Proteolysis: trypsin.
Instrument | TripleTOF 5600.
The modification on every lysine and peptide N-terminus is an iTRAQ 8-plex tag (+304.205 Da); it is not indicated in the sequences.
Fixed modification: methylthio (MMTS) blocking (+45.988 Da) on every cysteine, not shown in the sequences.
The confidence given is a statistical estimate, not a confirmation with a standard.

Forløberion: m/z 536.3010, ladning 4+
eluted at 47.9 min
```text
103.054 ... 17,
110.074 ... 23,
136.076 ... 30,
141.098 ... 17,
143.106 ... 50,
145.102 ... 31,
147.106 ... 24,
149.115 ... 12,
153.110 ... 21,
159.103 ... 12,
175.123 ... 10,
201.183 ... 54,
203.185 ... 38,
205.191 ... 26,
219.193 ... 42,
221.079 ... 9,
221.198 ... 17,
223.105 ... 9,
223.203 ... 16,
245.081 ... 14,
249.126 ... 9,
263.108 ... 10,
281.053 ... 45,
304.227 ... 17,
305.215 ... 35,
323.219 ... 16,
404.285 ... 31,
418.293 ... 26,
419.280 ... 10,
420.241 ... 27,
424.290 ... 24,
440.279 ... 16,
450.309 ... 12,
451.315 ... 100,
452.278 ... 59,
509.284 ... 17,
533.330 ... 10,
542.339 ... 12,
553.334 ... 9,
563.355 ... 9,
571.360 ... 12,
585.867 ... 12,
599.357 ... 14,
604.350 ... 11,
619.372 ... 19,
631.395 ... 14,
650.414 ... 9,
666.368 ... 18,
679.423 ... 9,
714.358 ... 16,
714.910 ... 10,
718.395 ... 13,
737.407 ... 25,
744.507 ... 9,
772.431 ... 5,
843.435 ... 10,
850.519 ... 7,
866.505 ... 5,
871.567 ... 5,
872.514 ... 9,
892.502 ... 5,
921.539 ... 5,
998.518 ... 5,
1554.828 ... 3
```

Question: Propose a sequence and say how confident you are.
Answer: FFDEESYSLLRK
Probability: 90%
Could also be: n/a

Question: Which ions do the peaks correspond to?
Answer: imm Y at 136.076; cleaved tag at 305.215; a1 at 424.290; y1 at 451.315; b1 at 452.278; y6-H2O++ at 533.330; y6++ at 542.339; a2 at 571.360; y7++ at 585.867; b2 at 599.357; y9++ at 714.910; y10++ at 772.431; b4 at 843.435

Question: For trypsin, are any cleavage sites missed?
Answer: The chain stayed uncut after R11, which makes 1.

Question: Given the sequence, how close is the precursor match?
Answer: We calculate m/z 536.2977, so the error is +6.1 ppm.

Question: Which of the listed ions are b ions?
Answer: b1, b2 and b4.